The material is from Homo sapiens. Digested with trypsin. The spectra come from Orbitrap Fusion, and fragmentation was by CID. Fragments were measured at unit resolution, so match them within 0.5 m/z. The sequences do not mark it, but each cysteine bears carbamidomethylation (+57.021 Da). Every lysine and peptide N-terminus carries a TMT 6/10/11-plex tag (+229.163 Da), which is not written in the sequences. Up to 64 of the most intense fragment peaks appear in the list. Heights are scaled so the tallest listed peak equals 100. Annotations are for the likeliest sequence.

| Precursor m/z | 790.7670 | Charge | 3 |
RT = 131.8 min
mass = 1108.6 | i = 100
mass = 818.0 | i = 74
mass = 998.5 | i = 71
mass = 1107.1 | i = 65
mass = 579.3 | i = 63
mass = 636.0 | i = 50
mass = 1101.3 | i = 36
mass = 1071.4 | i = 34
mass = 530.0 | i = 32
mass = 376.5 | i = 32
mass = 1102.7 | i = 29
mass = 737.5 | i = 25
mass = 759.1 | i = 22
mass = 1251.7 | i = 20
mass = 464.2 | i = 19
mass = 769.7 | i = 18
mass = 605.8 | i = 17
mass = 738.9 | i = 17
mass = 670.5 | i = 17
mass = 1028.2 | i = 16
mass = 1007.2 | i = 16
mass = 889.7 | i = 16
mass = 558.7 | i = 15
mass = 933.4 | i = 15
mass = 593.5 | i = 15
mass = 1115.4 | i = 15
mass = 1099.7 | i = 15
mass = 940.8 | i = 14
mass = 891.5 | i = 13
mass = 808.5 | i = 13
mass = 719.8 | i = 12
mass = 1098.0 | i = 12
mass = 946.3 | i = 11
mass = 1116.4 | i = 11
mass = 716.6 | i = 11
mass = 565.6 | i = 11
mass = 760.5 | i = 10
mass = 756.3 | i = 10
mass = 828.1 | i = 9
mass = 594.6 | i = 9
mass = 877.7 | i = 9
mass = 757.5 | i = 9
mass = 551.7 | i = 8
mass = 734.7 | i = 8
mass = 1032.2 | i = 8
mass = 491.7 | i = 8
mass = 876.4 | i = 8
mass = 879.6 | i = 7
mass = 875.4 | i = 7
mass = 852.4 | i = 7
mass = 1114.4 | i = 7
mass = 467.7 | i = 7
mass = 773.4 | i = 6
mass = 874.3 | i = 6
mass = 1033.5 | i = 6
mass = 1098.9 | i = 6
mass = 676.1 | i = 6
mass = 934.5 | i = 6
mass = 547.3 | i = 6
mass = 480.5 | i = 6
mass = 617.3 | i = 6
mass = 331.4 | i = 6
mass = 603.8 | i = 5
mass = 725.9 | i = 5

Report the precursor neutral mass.
Result 2369.279 Da; calc: (m/z − 1.00728) × 3.

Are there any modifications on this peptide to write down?
The answer is no.

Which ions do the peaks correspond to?
376.5 -> y1; 737.5 -> y4; 605.8 -> y6++; 734.7 -> y8++; 889.7 -> y10++; 946.3 -> y11++; 480.5 -> b2; 593.5 -> b3; 756.3 -> b4; 940.8 -> b11++; 998.5 -> b12++; 565.6 -> a3

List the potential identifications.
SYLYFEEKDFVDK, probability 99%

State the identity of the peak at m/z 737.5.
m/z 737.5 = y4; the last 4 residues (FVDK), charge 1+.

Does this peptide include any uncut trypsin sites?
The count is 1, after K8.

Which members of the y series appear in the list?
y1, y4, y6, y8, y10 and y11.